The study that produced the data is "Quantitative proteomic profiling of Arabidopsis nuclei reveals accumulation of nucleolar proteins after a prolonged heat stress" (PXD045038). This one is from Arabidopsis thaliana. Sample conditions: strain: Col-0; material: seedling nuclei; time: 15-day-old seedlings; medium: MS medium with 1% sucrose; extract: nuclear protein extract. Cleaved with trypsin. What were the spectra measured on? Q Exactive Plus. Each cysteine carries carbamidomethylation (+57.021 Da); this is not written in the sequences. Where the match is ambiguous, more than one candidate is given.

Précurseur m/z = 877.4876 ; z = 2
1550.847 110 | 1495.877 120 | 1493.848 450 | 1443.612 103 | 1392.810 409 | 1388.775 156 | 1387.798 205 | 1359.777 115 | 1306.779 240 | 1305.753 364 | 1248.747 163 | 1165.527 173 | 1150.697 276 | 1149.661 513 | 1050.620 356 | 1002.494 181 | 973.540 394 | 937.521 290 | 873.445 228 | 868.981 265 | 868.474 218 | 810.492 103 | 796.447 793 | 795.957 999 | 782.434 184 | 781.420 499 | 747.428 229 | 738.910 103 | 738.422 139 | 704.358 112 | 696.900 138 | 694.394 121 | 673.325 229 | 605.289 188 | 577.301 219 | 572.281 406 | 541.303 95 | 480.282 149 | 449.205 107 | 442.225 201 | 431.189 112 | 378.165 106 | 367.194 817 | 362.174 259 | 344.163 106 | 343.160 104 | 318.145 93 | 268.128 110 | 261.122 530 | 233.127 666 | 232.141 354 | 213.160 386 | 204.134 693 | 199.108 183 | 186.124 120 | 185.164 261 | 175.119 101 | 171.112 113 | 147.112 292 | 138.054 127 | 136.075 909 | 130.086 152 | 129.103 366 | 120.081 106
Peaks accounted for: 147.112 is y1 +K; 204.134 is y2 +G; 367.194 is y3 +Y; 480.282 is y4 +I; 781.420 is y7 +PGF; 937.521 is y8 +R; 1050.620 is y9 +L; 1149.661 is y10 +V; 1248.747 is y11 +V; 1305.753 is y12 +G; 1392.810 is y13 +S; 696.900 is y13 2+; 1493.848 is y14 +T; 747.428 is y14 2+; 795.957 is y15 2+ +P; 261.122 is b2 +YP; 362.174 is b3 +T; 449.205 is b4 +S; 605.289 is b6 +GV; 704.358 is b7 +V; 973.540 is b9 +LR; 1387.798 is b13; 694.394 is b13 2+; 1550.847 is b14 +Y; 129.103 is y1-H2O; 130.086 is y1-NH3; 186.124 is y2-H2O; 738.422 is y14-H2O 2+; 738.910 is y14-NH3 2+; 344.163 is b3-H2O; 431.189 is b4-H2O; 233.127 is a2; 577.301 is a6; 1359.777 is a13; 868.474 is p-H2O 2+; 868.981 is p-NH3 2+; 171.112 is int(PT-CO); 185.164 is int(VL-CO); 199.108 is int(PT); 213.160 is int(VL); 343.160 is int(PTSG); 120.081 is Imm-F; 136.075 is Imm-Y
Leading candidate: YPTSGVVLRPGFIYGK (secure)
Modified residues: none
Elemental formula: C84H128N20O21
Theoretical neutral mass: 1752.9563 Da
Precursor error: +2.5 ppm
Bonds covered: 13 of 15
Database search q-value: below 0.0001
Measured neutral mass: 1752.961 Da
Order not fixed by the main ion series: P10-F12